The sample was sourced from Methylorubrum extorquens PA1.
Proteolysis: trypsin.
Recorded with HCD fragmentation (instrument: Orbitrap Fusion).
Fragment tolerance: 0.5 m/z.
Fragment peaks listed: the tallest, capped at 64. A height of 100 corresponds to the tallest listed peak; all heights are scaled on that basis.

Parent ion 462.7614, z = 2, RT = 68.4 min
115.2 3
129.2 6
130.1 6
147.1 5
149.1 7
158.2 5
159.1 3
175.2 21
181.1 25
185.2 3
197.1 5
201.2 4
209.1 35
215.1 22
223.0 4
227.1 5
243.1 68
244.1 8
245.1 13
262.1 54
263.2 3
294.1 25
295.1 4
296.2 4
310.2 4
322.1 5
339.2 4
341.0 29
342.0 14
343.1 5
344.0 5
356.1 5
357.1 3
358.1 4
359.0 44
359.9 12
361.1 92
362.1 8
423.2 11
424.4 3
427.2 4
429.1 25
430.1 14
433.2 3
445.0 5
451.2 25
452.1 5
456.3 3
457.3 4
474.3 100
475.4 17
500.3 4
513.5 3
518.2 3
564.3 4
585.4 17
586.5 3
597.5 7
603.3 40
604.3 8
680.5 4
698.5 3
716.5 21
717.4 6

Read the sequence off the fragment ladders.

Given a precursor m/z of 462.7614 and a charge of 2+, the neutral mass equals 923.508 Da.

y ladder, starting at 19.018 for water plus a proton, read from the C-terminus:
y1 175.2: +156.2 = R
y2 262.1: +86.9 = S
y3 361.1: +99.0 = V
y4 474.3: +113.2 = L/I
y5 603.3: +129.0 = E
y6 716.5: +113.2 = L/I
The gap from the last y ion to the whole peptide (MH+) is 208.0, which corresponds to perhaps A + H (order unknown)

The b series goes from the N-terminus, and its starting value is a proton (1.007):
b2 209.1: +208.1 = perhaps A + H (order unknown)
b3 322.1: +113.0 = L/I
b4 451.2: +129.1 = E
b5 564.3: +113.1 = L/I
From the final b ion to the whole peptide (MH+ minus water): 342.2 = perhaps R + W (order unknown)

Together the steps give <gap 208.1>LELVSR, with each open stretch written as its mass. I and L are not distinguished.

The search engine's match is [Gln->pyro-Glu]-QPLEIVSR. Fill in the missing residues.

208.1 Da is [Gln->pyro-Glu]-QP, whose residues add up to 208.085.
Peptide mass: 923.508 Da (calculated).

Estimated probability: 99%
Peaks accounted for: 158.2 (y(1)-NH3) | 175.2 (y(1)) | 181.1 (a(2)) | 209.1 (b(2)) | 245.1 (y(2)-NH3) | 262.1 (y(2)) | 294.1 (a(3)) | 322.1 (b(3)) | 359.0 (y(6) 2+) | 361.1 (y(3)) | 362.1 (y(3) 13C) | 423.2 (a(4)) | 433.2 (b(4)-H2O) | 451.2 (b(4)) | 452.1 (b(4) 13C) | 456.3 (y(4)-H2O) | 457.3 (y(4)-NH3) | 474.3 (y(4)) | 475.4 (y(4) 13C) | 564.3 (b(5)) | 585.4 (y(5)-H2O) | 586.5 (y(5)-H2O 13C) | 603.3 (y(5)) | 604.3 (y(5) 13C) | 716.5 (y(6)) | 717.4 (y(6) 13C)